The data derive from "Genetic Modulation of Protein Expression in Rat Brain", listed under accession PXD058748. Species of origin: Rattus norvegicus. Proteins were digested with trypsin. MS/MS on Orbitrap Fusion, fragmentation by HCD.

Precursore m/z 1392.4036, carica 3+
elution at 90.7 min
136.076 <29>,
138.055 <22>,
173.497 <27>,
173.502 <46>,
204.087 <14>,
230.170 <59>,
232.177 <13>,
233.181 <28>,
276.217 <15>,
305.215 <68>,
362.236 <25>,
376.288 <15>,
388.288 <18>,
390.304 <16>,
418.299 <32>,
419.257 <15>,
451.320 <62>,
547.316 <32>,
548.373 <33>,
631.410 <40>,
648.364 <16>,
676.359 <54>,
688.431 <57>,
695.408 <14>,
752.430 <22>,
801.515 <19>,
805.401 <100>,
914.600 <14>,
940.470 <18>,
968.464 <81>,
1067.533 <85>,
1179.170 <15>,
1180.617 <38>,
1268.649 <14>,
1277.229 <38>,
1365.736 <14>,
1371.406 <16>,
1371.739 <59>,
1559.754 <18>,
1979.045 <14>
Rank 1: [TMTpro]-GGQEEYVLSYEPVNQQEVNYTRPVIILGPM[Oxidation]K[TMTpro] (0.90)
Elemental formula: C175[13C]14H298N42[15N]4O57S
Calculated monoisotopic mass: 4174.1906 Da
Backbone bonds with an ion: 12 of 30
Protein match: Disks large homolog 1 (Dlg1, Q62696)
Position in protein: 701-731
Taxon: Rattus norvegicus
Measured neutral mass: 4174.189 Da
Peak annotations:
136.076 <29> [imm Y],
138.055 <22> [none],
173.497 <27> [none],
173.502 <46> [none],
204.087 <14> [none],
230.170 <59> [none],
232.177 <13> [none],
233.181 <28> [none],
276.217 <15> [none],
305.215 <68> [intact tag],
362.236 <25> [b1],
376.288 <15> [none],
388.288 <18> [none],
390.304 <16> [none],
418.299 <32> [none],
419.257 <15> [b2],
451.320 <62> [y1],
547.316 <32> [b3],
548.373 <33> [none],
631.410 <40> [y3-CH4SO],
648.364 <16> [a4],
676.359 <54> [b4],
688.431 <57> [y4-CH4SO],
695.408 <14> [y3],
752.430 <22> [y4],
801.515 <19> [y5-CH4SO],
805.401 <100> [b5],
914.600 <14> [y6-CH4SO],
940.470 <18> [a6],
968.464 <81> [b6],
1067.533 <85> [b7],
1179.170 <15> [none],
1180.617 <38> [b8],
1268.649 <14> [none],
1277.229 <38> [none],
1365.736 <14> [none],
1371.406 <16> [none],
1371.739 <59> [none],
1559.754 <18> [b11],
1979.045 <14> [none]